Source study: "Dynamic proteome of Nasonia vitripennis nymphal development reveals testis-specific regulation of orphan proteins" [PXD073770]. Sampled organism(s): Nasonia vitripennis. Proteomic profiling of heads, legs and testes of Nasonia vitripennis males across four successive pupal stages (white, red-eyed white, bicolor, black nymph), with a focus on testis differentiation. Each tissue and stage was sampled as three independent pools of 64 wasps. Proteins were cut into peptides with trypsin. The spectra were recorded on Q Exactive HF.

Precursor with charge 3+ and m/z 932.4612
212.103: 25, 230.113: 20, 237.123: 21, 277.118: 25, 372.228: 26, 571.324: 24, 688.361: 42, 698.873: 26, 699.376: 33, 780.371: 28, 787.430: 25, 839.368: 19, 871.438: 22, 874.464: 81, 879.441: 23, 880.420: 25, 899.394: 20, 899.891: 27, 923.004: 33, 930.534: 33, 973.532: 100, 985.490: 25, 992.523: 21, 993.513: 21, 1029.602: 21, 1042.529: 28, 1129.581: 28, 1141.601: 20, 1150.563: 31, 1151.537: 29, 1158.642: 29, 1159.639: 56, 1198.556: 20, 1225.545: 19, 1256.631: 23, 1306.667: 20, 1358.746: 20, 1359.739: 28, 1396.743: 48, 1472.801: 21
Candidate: ALENEIQSHEPQLM(ox)SVVSVGDELVR
Conf.: 0.90
Could also be: none in contention
PTMs: oxidation on M14 | Elemental formula: C118H195N33O43S | Monoisotopic mass: 2794.3807 Da | Mass error: -6.8 ppm | Bonds covered: 7 of 24 | Order taken from the database: A1-E10, P11-L13, S15-V16, G20-R25
Fragment annotation:
973.532	y9
874.464	y8
1159.639	y11
688.361	y6
1151.537	b10
787.430	y7
1306.667	y12
Another precursor seems to contribute: YTQTSEIDLDETPGIHLVFTC(cam)PAGK [z=3] - y7 780.371, y8 879.441, y9 992.523, y10 1129.581, y13 1396.743